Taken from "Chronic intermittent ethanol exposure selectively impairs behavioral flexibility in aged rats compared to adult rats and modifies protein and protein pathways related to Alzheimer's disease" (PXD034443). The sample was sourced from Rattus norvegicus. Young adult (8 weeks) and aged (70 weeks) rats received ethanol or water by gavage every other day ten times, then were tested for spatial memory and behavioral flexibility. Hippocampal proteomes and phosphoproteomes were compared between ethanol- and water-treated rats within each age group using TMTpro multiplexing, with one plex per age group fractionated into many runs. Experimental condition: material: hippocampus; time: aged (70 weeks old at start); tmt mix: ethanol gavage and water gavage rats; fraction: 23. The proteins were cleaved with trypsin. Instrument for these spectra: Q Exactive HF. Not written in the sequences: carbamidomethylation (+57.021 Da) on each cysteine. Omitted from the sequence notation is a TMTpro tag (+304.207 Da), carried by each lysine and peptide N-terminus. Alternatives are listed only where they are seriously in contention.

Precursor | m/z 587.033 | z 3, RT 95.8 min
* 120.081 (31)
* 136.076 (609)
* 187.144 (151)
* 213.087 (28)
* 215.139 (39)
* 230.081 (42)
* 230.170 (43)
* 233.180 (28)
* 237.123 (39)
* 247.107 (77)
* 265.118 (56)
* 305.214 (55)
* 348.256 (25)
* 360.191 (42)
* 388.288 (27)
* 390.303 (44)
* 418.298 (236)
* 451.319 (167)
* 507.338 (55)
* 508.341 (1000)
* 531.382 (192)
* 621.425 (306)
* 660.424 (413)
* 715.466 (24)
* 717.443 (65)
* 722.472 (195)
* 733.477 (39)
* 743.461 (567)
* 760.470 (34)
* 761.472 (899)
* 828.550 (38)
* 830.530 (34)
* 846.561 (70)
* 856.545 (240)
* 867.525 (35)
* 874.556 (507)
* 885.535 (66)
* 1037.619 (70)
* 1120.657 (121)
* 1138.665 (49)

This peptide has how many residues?
It contains 10 residues.

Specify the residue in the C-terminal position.
Lysine, i.e. K.

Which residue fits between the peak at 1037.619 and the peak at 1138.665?
For a gap of 101.046, the match is threonine (T), with residue mass 101.048.

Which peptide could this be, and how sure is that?
1) ILETLYTLGK - 99%

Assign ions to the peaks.
451.32 y1, 508.34 y2, 621.43 y3, 722.47 y4, 885.54 y5, 418.30 b1, 531.38 b2, 660.42 b3, 761.47 b4, 874.56 b5, 1037.62 b6, 1138.67 b7, 867.53 y5-18, 743.46 b4-18, 856.55 b5-18, 1120.66 b7-18, 390.30 a1, 733.48 a4, 846.56 a5, 187.14 internal TL-28, 215.14 internal TL, 237.12 internal YT-28, 247.11 internal YT-18, 265.12 internal YT, 136.08 immonium Y, 305.21 intact tag

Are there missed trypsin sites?
Missed cleavages: none.

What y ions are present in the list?
y1, y2, y3, y4 and y5.